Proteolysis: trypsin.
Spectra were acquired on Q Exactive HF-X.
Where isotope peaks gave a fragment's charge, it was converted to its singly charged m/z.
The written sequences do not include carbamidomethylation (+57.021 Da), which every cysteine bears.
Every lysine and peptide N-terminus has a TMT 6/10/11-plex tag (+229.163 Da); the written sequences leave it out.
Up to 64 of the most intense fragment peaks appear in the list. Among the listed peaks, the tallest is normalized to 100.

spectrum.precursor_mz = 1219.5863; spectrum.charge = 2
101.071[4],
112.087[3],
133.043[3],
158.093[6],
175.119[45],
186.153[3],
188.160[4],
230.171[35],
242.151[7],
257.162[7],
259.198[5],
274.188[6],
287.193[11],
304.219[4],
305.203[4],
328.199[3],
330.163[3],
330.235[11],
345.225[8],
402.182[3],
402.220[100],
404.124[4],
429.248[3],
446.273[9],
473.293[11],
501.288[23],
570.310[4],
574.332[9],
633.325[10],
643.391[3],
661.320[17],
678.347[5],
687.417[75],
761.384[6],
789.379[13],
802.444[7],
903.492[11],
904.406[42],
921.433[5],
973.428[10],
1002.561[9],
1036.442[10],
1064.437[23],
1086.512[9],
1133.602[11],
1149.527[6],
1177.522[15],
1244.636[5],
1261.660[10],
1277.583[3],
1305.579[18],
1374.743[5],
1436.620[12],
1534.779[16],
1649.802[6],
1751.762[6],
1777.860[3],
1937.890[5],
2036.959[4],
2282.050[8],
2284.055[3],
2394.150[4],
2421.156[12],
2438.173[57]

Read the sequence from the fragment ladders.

Precursor m/z = 1219.5863, charge = 2+, neutral mass = 2437.158 Da.

From a start of water plus a proton (19.018), the y ions read from the C-terminal end:
y1 175.119: +156.101 = R
y2 274.188: +99.069 = V
y3 345.225: +71.037 = A
y4 446.273: +101.048 = T
y5 574.332: +128.059 = Q
y6 687.417: +113.085 = L/I
y7 802.444: +115.027 = D
y8 903.492: +101.048 = T
y9 1002.561: +99.069 = V
y10 1133.602: +131.041 = M
y11 1261.660: +128.058 = Q
y12 1374.743: +113.083 = L/I
y13 1534.779: +160.036 = C(+57.02)
y14 1649.802: +115.023 = D
y15 1777.860: +128.058 = Q
y16 1937.890: +160.030 = C(+57.02)
y17 2036.959: +99.069 = V
Interval from the last y ion to the full peptide (MH+): 401.21 = possibly D + G, after taking off the terminal +229.16 (order not shown)

The b series is read from the N-terminus and starts from a proton (1.007):
b1 287.193: +286.186 = G with the terminal +229.16
b2 402.220: +115.027 = D
b3 501.288: +99.068 = V
b4 661.320: +160.032 = C(+57.02)
b5 789.379: +128.059 = Q
b6 904.406: +115.027 = D
b7 1064.437: +160.031 = C(+57.02)
b8 1177.522: +113.085 = L/I
b9 1305.579: +128.057 = Q
b10 1436.620: +131.041 = M
b(n) 1751.762: +315.142 = a gap of unknown composition

Spectrum assigned to GDVCQDCIQMVTDIQTAVR (calc. 2437.160 Da). Caveat: nothing in these steps tells L from I.

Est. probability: 0.99
What each peak is: b2 (402.220), y6 (687.417), precursor (2438.173), y1 (175.119), b6 (904.406), intact tag (230.171), b3 (501.288), b7 (1064.437), b9 (1305.579), b4 (661.320), y13 (1534.779), b8 (1177.522), b5 (789.379), b10 (1436.620), b1 (287.193), y8 (903.492), y10 (1133.602), a3 (473.293), a4 (633.325), a7 (1036.442), y11 (1261.660), y5 (574.332), y9 (1002.561), y4 (446.273), y3 (345.225), y2-17 (257.162), y7 (802.444), internal IQ (242.151), a5 (761.384), a8 (1149.527), b13 (1751.762), y14 (1649.802), y1-17 (158.093), y2 (274.188), y12 (1374.743), y16 (1937.890), a1 (259.198), y11-17 (1244.636), y17 (2036.959), internal CQD (404.124), imm Q (101.071), y4-17 (429.248), imm C(cam) (133.043), y3-17 (328.199), y15 (1777.860), internal CIQ (402.182), imm R-17 (112.087), a9 (1277.583)